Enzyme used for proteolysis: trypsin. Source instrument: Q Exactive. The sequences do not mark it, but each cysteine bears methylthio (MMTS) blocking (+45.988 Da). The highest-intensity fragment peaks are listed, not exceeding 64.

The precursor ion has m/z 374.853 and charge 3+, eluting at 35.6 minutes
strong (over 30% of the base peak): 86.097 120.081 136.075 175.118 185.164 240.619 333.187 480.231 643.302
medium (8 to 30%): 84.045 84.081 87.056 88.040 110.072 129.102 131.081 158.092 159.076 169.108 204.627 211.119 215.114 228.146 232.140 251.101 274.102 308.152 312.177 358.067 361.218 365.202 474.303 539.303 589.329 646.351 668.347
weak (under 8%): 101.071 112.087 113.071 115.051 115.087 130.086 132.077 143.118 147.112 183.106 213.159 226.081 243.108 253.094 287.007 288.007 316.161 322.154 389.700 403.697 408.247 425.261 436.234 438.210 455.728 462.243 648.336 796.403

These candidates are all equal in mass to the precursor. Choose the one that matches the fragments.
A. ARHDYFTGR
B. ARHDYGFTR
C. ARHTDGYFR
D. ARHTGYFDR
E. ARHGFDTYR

Result: A, ARHDYFTGR. Count the b and y ions that match: 10 for A, 8 for B, 4 for C, 4 for D and 4 for E.

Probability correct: 99%
Assignments: imm(D) at 88.040, imm(H) at 110.072, imm(R-NH3) at 112.087, imm(F) at 120.081, int. TG-CO at 131.081, imm(Y) at 136.075, y1-NH3 at 158.092, int. TG at 159.076, y1 at 175.118, b3++ at 183.106, b2-NH3 at 211.119, y2-NH3 at 215.114, b2 at 228.146, y2 at 232.140, b4++ at 240.619, int. HD at 253.094, y3-NH3 at 316.161, b5++ at 322.154, y3 at 333.187, b3 at 365.202, y4-H2O at 462.243, b4 at 480.231, b5 at 643.302
Another precursor seems to contribute: VLNQENIHR [z=3] - b2 at 213.159, y2 at 312.177, y3 at 425.261, y4 at 539.303, y5 at 668.347, y6 at 796.403